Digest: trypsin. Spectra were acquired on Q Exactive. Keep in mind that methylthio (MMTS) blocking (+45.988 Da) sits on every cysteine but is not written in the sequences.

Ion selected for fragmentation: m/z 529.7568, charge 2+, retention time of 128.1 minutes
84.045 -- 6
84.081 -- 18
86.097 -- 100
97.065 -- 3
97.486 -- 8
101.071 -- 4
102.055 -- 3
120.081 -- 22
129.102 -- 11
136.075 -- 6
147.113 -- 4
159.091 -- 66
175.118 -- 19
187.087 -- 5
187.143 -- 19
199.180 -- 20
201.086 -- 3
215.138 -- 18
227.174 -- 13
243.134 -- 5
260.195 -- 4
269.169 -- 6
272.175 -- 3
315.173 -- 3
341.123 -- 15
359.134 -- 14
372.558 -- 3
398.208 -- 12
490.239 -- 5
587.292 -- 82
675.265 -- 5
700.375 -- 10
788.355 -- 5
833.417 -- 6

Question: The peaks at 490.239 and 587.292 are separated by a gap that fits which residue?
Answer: The residue matching the gap of 97.053 is proline (P), residue mass 97.053.

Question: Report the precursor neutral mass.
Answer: First m/z − 1.00728, then × 2: 1057.499 Da.

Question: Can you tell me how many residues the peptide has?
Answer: A total of 8 residues.

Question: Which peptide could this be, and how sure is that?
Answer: GDWLPWER
Confidence: near certain
Also possible: none

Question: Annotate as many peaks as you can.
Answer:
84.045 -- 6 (imm. E-18)
84.081 -- 18 (none)
86.097 -- 100 (imm. L/I)
97.065 -- 3 (none)
97.486 -- 8 (none)
101.071 -- 4 (none)
102.055 -- 3 (imm. E)
120.081 -- 22 (none)
129.102 -- 11 (none)
136.075 -- 6 (none)
147.113 -- 4 (none)
159.091 -- 66 (imm. W)
175.118 -- 19 (y1)
187.087 -- 5 (none)
187.143 -- 19 (none)
199.180 -- 20 (none)
201.086 -- 3 (none)
215.138 -- 18 (none)
227.174 -- 13 (none)
243.134 -- 5 (none)
260.195 -- 4 (none)
269.169 -- 6 (none)
272.175 -- 3 (none)
315.173 -- 3 (none)
341.123 -- 15 (b3-18)
359.134 -- 14 (b3)
372.558 -- 3 (none)
398.208 -- 12 (none)
490.239 -- 5 (y3)
587.292 -- 82 (y4)
675.265 -- 5 (none)
700.375 -- 10 (y5)
788.355 -- 5 (none)
833.417 -- 6 (none)

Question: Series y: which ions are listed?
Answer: y1, y3, y4 and y5.

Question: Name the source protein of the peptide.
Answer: ER membrane protein complex subunit 4 (EMC4, P53073), residues 170 to 177.

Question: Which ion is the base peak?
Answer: The annotation at m/z 86.097 is imm. L/I, which stands for the immonium ion of leucine or isoleucine.